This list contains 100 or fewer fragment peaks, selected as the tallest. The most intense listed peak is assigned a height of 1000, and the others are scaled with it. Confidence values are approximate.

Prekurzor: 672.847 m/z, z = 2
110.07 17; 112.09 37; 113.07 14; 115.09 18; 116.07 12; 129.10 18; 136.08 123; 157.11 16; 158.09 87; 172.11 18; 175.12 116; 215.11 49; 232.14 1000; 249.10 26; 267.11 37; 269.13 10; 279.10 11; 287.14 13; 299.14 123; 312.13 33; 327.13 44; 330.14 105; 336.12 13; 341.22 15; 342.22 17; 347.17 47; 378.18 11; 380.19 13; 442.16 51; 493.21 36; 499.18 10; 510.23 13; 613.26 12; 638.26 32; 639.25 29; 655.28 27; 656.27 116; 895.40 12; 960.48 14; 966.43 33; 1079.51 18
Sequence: LRDPQTSGDSIR
How sure: low
Not ruled out: none
Neutral mass: 1343.679 Da
Explained peaks:
mz,ion
175.12,y1
158.09,y1-NH3
112.09,imm R-NH3
157.11,y1-H2O
960.48,y9
Apparently also in the isolation window: EHIAAYGEGNER [z=2] - b2 267.11, b3 380.19, y8 895.40, y9 966.43, y10 1079.51

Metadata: Protein digestion was performed with trypsin. Fragmentation: HCD.